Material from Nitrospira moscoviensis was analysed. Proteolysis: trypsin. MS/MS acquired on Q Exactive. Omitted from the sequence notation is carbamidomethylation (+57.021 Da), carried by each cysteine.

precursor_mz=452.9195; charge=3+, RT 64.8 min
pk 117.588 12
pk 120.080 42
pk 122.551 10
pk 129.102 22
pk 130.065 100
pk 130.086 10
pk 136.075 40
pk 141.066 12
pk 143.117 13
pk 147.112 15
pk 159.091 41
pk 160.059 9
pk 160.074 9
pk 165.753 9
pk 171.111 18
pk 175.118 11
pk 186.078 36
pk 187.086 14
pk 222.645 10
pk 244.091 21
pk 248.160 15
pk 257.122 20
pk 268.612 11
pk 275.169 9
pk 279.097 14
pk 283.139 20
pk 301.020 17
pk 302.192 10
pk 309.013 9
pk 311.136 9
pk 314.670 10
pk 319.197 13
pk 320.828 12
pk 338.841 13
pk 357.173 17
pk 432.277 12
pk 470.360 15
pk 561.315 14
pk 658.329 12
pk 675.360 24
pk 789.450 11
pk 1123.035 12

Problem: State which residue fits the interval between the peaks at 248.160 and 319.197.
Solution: Delta = 71.037; match: alanine (A) (residue mass 71.037).

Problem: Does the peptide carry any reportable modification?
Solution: The answer is no.

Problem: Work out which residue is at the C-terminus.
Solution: K = lysine.

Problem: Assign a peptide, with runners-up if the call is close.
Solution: ANAAVAALNELATK (confidence 99%)

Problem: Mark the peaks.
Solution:
y1-H2O	129.102
y1-NH3	130.086
y1	147.112
y2	248.160
b3	257.122
b4-NH3	311.136
y3	319.197
y4	432.277
y5	561.315
y6-NH3	658.329
y6	675.360

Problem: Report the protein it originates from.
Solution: Putative ABC transporter, periplasmic substrate-binding protein, MCE domain-containing (NITMOv2_1751, A0A0K2GB24), residues 231 to 244.

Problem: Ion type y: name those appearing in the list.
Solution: y1, y2, y3, y4, y5 and y6.

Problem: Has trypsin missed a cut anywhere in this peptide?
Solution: Count: 0.

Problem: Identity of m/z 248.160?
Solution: Identity of m/z 248.160: y2 - the last 2 residues (TK), charge 1+.